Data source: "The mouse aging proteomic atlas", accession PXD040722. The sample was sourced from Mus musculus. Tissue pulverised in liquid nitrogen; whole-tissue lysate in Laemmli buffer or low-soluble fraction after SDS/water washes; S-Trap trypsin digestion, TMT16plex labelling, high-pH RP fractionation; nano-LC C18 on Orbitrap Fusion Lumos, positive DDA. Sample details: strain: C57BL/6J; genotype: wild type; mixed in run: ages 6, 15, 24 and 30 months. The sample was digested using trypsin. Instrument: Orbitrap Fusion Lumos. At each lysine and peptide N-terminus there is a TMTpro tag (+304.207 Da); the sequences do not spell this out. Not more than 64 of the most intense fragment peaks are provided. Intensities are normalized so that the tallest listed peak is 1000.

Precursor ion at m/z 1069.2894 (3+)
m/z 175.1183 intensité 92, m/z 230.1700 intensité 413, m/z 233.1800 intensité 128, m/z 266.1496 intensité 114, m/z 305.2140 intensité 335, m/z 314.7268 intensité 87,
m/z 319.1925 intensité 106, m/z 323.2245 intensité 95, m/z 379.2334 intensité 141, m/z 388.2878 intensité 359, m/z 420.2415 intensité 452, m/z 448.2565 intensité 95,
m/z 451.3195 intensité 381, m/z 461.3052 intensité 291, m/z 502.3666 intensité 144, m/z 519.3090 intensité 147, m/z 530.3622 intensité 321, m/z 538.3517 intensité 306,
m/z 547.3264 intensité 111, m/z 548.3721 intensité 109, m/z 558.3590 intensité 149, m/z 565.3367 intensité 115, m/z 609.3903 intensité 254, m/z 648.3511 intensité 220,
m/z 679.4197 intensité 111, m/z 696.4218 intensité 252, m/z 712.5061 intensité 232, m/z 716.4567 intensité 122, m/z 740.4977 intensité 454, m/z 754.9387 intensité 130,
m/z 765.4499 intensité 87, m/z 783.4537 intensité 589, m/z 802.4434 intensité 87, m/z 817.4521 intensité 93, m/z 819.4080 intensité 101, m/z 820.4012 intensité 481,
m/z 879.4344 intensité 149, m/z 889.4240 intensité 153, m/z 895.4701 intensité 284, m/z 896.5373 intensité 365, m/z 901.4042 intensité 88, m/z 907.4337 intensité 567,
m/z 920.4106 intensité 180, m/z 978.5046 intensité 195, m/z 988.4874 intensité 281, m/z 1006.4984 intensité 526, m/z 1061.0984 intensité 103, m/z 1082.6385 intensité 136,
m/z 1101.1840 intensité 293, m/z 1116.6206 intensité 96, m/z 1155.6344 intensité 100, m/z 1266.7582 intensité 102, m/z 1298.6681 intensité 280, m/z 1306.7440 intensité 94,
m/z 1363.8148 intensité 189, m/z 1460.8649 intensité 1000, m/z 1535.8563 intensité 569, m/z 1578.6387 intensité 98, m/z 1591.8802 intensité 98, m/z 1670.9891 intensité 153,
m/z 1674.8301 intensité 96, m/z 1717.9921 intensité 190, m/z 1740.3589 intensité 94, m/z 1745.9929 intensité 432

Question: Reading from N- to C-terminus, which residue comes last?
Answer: That is lysine (K).

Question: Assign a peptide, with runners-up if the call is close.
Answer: DVEGDSVPKPLPPALSVISSASK
Confidence: confident
Alternative assignments: none

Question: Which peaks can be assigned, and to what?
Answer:
1460.8649 → y12
783.4537 → y5
1535.8563 → b9
907.4337 → b6
1006.4984 → b7
820.4012 → b5
740.4977 → internal-PKPL
420.2415 → b1
1745.9929 → b11
451.3195 → y1
896.5373 → y6
305.2140 → intact tag
530.3622 → internal-PK
538.3517 → y2
988.4874 → b7-H2O
609.3903 → y3
696.4218 → y4
648.3511 → b3
978.5046 → a7
1717.9921 → a11
1363.8148 → y11
889.4240 → b6-H2O
1670.9891 → y14
879.4344 → a6
519.3090 → b2
502.3666 → internal-PK-CO
379.2334 → internal-LPPA
1082.6385 → y8
565.3367 → internal-PPALSV
266.1496 → internal-PPA
1266.7582 → y10
765.4499 → y5-H2O

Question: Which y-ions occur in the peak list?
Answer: y1, y2, y3, y4, y5, y6, y8, y10, y11, y12 and y14.

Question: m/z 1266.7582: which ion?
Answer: Identity of m/z 1266.7582: y10 - the last 10 residues (ALSVISSASK), charge 1+.